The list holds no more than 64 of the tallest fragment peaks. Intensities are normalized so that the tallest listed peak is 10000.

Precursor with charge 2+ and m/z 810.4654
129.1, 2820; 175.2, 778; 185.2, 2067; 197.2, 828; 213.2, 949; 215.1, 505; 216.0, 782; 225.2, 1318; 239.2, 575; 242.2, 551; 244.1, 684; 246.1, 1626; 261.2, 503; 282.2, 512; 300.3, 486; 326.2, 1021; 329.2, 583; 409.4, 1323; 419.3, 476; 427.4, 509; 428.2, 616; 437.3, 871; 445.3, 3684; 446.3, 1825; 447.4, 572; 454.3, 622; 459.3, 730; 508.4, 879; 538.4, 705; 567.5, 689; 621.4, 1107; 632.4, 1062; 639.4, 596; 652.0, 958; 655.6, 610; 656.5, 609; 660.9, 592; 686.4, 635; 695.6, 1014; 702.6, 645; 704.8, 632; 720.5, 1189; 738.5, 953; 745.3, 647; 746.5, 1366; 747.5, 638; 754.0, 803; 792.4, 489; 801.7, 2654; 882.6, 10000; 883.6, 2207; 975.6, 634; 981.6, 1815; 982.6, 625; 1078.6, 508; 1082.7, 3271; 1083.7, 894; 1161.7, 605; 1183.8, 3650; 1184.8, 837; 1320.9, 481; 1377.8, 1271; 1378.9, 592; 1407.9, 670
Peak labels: 175.2 = y1 | 185.2 = a2 | 213.2 = b2 | 282.2 = b3-H2O | 300.3 = b3 | 409.4 = a4 or b8-H2O²⁺ | 419.3 = b4-H2O | 437.3 = b4 | 459.3 = y5 | 538.4 = b5 | 621.4 = b6-H2O | 639.4 = b6 | 652.0 = y13-H2O²⁺ | 660.9 = y13²⁺ | 686.4 = y7 | 695.6 = y14-H2O²⁺ | 720.5 = b7-H2O | 738.5 = b7 | 754.0 = y15²⁺ | 801.7 = precursor-H2O²⁺ | 882.6 = y9 | 883.6 = y9 isotope | 981.6 = y10 | 982.6 = y10 isotope | 1082.7 = y11 | 1083.7 = y11 isotope | 1161.7 = b11 | 1183.8 = y12 | 1184.8 = y12 isotope | 1320.9 = y13 | 1407.9 = y14
Top hit: IVSHTTVPVQVGGGIR
P(correct): 99%
Molecular formula: C71H122N22O21; Precursor error: +0.5 ppm; Cleavages seen: 10 of 15; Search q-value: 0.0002; Protein match: 1-(5-phosphoribosyl)-5-[(5-phosphoribosylamino)methylideneamino] imidazole-4-carboxamide isomerase (hisA, P57205); Position in protein: 68-83

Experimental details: The sample originates from Buchnera aphidicola str. APS (Acyrthosiphon pisum). Tests a procedure to isolate flagellum basal body complexes from the membrane of the aphid endosymbiont Buchnera aphidicola. Samples were taken at five successive purification steps (lysate, pH 10, first spin, third spin, final pellet) and analysed by proteomics to follow the enrichment of flagellum-related proteins. Experimental condition: strain: APS (symbiont of Acyrthosiphon pisum); material: Buchnera cells isolated from pea aphids; host: Acyrthosiphon pisum line LSR1, 4th instar. The protease used was trypsin. The instrument used was Orbitrap Fusion. Fragment tolerance: 0.5 m/z.